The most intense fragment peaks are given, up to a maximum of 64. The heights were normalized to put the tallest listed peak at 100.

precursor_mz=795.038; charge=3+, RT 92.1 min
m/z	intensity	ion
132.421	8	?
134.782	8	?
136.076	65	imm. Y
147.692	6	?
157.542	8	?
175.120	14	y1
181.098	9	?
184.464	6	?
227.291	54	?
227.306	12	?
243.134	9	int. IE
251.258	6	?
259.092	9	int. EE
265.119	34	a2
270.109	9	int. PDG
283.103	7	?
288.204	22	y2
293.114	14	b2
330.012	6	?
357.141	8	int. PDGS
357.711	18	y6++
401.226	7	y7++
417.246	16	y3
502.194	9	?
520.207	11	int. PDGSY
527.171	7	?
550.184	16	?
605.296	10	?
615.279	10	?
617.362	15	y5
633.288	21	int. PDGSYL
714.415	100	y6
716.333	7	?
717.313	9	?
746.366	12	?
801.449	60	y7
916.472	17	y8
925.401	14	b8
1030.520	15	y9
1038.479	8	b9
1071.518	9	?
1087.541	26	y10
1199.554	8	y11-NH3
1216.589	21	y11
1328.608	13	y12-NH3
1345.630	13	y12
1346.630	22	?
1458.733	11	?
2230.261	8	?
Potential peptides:
  YQ(+0.98)PDGSYLIEEGNDSPSLELR	confident, 98%
Modifications: deamidation on Q2 | Elemental formula: C103H155N25O40 | Theoretical neutral mass: 2382.0863 Da | Bond coverage: 13 of 20 | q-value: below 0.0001 | Measured neutral mass: 2382.092 Da | Residues the ladder does not order: Y1-Q2, P3-L8, S17-L18

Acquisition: Taxonomy: Arabidopsis thaliana. Experimental condition: strain: Col-0; material: seedlings, 7-day-old; extract: streptavidin pull-down of biotinylated proteins, on-bead trypsin digest. Enzyme: trypsin. Spectra were acquired by HCD fragmentation; the instrument was Orbitrap Exploris 480.